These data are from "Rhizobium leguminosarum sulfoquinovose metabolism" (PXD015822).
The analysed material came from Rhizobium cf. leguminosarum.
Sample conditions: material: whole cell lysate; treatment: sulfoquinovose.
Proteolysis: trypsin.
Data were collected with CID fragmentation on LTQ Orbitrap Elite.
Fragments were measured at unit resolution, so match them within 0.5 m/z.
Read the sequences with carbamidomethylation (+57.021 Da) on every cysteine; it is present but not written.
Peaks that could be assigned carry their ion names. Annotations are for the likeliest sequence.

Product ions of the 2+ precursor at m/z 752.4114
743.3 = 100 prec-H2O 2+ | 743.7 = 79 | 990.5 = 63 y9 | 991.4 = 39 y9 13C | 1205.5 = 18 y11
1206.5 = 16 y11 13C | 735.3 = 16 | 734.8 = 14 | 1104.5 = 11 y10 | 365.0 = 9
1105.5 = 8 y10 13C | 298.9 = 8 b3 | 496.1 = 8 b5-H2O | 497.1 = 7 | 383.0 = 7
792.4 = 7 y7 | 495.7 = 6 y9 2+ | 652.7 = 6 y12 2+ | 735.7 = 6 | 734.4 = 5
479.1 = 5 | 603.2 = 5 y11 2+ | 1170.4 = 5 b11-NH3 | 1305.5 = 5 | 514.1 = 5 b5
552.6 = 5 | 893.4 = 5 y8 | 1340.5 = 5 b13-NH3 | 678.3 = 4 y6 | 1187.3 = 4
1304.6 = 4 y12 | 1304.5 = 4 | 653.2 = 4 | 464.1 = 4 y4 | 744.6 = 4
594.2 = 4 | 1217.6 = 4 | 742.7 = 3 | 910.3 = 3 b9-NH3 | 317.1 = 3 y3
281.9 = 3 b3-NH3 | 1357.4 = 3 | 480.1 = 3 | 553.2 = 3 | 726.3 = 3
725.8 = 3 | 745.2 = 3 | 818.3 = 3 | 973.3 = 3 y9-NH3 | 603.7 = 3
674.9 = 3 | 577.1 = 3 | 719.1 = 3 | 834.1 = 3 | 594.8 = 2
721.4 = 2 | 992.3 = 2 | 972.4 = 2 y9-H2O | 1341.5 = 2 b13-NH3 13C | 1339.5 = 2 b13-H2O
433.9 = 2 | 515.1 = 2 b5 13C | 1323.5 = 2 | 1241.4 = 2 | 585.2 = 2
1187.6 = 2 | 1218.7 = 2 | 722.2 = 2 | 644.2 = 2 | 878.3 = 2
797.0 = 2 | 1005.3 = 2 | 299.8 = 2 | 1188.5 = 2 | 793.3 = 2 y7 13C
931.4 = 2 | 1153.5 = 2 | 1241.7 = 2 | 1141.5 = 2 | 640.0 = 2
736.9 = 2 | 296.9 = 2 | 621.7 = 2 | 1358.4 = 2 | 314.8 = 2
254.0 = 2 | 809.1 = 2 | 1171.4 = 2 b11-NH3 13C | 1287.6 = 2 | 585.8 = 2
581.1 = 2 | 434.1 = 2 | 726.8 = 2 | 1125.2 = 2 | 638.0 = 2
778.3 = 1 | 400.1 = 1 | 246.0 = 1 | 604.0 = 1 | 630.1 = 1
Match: QAVTNPTNTLFAVK - 99%
PTMs: none; Calculated mass: 1502.8093 Da; Intensity explained: 55%; Bonds covered: 9 of 13; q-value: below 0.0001; Measured neutral mass: 1502.808 Da